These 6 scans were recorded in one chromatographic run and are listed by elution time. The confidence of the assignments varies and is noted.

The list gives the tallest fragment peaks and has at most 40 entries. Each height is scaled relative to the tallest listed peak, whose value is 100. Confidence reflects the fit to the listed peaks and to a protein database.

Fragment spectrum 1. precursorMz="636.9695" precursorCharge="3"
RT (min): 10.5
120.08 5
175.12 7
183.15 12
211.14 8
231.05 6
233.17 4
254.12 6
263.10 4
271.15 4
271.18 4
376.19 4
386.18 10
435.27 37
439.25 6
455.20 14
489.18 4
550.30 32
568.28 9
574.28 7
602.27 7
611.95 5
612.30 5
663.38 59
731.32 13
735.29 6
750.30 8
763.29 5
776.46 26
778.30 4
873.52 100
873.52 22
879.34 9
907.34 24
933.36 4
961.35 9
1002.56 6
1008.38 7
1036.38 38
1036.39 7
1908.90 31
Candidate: NRDC(gsh)LEPLLDFLR
Certainty: 65%
Other contenders: -
Measured neutral mass: 1907.887 Da
Assignments:
m/z 120.08: immonium F
m/z 175.12: y1
m/z 183.15: int PL-CO
m/z 211.14: int PL
m/z 254.12: b2-NH3
m/z 263.10: int DF
m/z 271.15: b2
m/z 271.18: y2-NH3
m/z 376.19: int LDF
m/z 386.18: b3
m/z 435.27: y3
m/z 439.25: int PLLD
m/z 550.30: y4
m/z 663.38: y5
m/z 776.46: y6
m/z 873.52: y7
m/z 907.34: b5
m/z 1002.56: y8
m/z 1008.38: a6
m/z 1036.38: b6
m/z 1908.90: prec

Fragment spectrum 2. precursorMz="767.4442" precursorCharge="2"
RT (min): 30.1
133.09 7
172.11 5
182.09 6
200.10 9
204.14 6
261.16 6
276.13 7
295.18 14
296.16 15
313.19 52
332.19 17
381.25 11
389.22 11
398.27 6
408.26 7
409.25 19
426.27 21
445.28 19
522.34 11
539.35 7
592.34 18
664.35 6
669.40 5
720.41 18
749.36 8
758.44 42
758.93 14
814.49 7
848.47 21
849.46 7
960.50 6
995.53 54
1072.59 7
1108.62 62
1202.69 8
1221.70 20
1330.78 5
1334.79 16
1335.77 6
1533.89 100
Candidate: QALILFQQFLQGK
Certainty: 99%
Other contenders: -
Modified residues: none
Error: +1.5 ppm
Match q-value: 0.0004
Measured neutral mass: 1532.874 Da
Assignments:
m/z 172.11: a2
m/z 182.09: b2-H2O
m/z 200.10: b2
m/z 204.14: y2
m/z 276.13: int FQ
m/z 295.18: b3-H2O
m/z 296.16: b3-NH3
m/z 313.19: b3
m/z 332.19: y3
m/z 398.27: a4
m/z 408.26: b4-H2O
m/z 409.25: b4-NH3
m/z 426.27: b4
m/z 445.28: y4
m/z 522.34: b5-NH3
m/z 539.35: b5
m/z 592.34: y5
m/z 669.40: b6-NH3
m/z 720.41: y6
m/z 758.44: prec-H2O++
m/z 758.93: prec-NH3++
m/z 814.49: b7
m/z 848.47: y7
m/z 995.53: y8
m/z 1072.59: b9-NH3
m/z 1108.62: y9
m/z 1202.69: b10
m/z 1221.70: y10
m/z 1334.79: y11
m/z 1533.89: prec

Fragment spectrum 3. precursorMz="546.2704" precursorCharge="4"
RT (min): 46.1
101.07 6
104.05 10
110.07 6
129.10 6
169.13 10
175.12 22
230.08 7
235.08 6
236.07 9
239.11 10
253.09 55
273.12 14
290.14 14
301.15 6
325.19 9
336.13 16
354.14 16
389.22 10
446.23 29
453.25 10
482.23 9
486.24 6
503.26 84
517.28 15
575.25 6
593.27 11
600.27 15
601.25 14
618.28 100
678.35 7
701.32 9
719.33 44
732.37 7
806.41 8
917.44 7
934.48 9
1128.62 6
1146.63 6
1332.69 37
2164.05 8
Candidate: DHTKPVQQVLADMTN(deam)GGVDR
Certainty: 90%
Other contenders: -
Modified residues: deamidation on N15
Error: +1.9 ppm
Measured neutral mass: 2181.052 Da
Assignments:
m/z 101.07: immonium Q
m/z 104.05: immonium M
m/z 110.07: immonium H
m/z 175.12: y1
m/z 230.08: int N(deam)GG
m/z 235.08: b2-H2O
m/z 239.11: int HT
m/z 253.09: b2
m/z 273.12: y2-NH3
m/z 290.14: y2
m/z 325.19: int PVQ
m/z 336.13: b3-H2O
m/z 354.14: b3
m/z 389.22: y3
m/z 446.23: y4
m/z 453.25: int PVQQ
m/z 482.23: b4
m/z 486.24: y5-NH3
m/z 503.26: y5
m/z 517.28: b9++
m/z 600.27: y6-H2O
m/z 601.25: y6-NH3
m/z 618.28: y6
m/z 678.35: b6
m/z 701.32: y7-H2O
m/z 719.33: y7
m/z 732.37: b13++
m/z 806.41: b7
m/z 917.44: b8-NH3
m/z 934.48: b8
m/z 1128.62: b10-H2O
m/z 1146.63: b10
m/z 1332.69: b12

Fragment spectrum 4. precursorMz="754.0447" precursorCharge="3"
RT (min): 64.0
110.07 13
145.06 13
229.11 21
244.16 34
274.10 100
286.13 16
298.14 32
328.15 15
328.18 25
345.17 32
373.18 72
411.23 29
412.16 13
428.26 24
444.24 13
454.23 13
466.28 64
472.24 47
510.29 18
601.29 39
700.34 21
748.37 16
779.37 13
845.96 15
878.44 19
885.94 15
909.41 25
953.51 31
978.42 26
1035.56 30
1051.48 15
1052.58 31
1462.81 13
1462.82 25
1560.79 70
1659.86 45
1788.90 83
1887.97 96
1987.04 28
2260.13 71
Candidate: SGEVVEVPAELVAAGSRT(ph)PSPK
Certainty: 50%
Other contenders: SGEVVEVPAELVAAGS(ph)RTPSPK 35%; SGEVVEVPAELVAAGSRTPS(ph)PK 15%
The fragments leave the site open.
Measured neutral mass: 2259.112 Da
Assignments (best match):
m/z 145.06: b2
m/z 244.16: y2
m/z 274.10: b3
m/z 298.14: int PAE
m/z 373.18: b4
m/z 411.23: y4-NH3
m/z 428.26: y4
m/z 454.23: b5-H2O
m/z 472.24: b5
m/z 601.29: b6
m/z 700.34: b7
m/z 748.37: prec-NH3+++
m/z 845.96: y17-H3PO4++
m/z 885.94: y17-H2O++
m/z 909.41: y8
m/z 953.51: y10-H3PO4
m/z 1051.48: y10
m/z 1052.58: y11-H3PO4
m/z 1462.81: y15-H3PO4
m/z 1560.79: y15
m/z 1659.86: y16
m/z 1788.90: y17
m/z 1887.97: y18
m/z 1987.04: y19
m/z 2260.13: prec

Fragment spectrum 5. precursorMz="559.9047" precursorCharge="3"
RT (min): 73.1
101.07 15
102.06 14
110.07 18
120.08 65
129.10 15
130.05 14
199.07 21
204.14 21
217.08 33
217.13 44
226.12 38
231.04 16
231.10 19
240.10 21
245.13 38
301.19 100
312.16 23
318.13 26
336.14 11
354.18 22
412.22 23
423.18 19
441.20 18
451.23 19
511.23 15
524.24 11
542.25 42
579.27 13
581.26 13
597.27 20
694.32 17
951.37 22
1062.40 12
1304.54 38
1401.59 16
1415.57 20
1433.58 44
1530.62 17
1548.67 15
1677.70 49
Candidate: FPPQQQDC(gsh)QPGK
Certainty: 40%
Other contenders: -
Measured neutral mass: 1676.692 Da
Assignments:
m/z 120.08: immonium F
m/z 129.10: y1-H2O
m/z 204.14: y2
m/z 217.13: a2
m/z 245.13: b2
m/z 301.19: y3
m/z 354.18: int PQQ
m/z 412.22: y4-NH3
m/z 451.23: int PPQQ
m/z 597.27: int PQQQD
m/z 694.32: int PPQQQD
m/z 1062.40: y7-H2O
m/z 1415.57: y10-H2O
m/z 1433.58: y10
m/z 1530.62: y11
m/z 1677.70: prec

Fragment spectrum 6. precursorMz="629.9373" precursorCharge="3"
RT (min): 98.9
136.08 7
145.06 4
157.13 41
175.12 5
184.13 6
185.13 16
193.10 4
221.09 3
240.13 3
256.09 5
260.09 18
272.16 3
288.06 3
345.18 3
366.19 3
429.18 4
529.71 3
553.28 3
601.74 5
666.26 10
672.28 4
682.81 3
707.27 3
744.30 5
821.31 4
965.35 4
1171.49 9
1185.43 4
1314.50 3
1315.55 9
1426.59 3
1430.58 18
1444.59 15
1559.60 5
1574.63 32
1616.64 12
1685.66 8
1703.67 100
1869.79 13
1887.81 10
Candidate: ALSGDLGYEENC(gsh)RR
Certainty: 35%
Other contenders: -
Measured neutral mass: 1886.790 Da
Assignments:
m/z 136.08: immonium Y
m/z 145.06: int SG
m/z 157.13: a2
m/z 175.12: y1
m/z 185.13: b2
m/z 193.10: int GY-CO
m/z 221.09: int GY
m/z 260.09: int SGD
m/z 272.16: b3
m/z 666.26: y8++
m/z 965.35: y5-NH3
m/z 1314.50: y8-NH3
m/z 1426.59: y9-H2O
m/z 1444.59: y9
m/z 1559.60: y10
m/z 1616.64: y11
m/z 1685.66: y12-H2O
m/z 1703.67: y12

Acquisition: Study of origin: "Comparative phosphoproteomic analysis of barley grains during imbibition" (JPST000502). Experimental condition: organism: Hordeum vulgare; strain: Golden Promise; material: embryo; extract: phosphopeptide enrichment (HAMMOC, titania). Cleavage enzyme: trypsin. Spectra were acquired on TripleTOF 5600.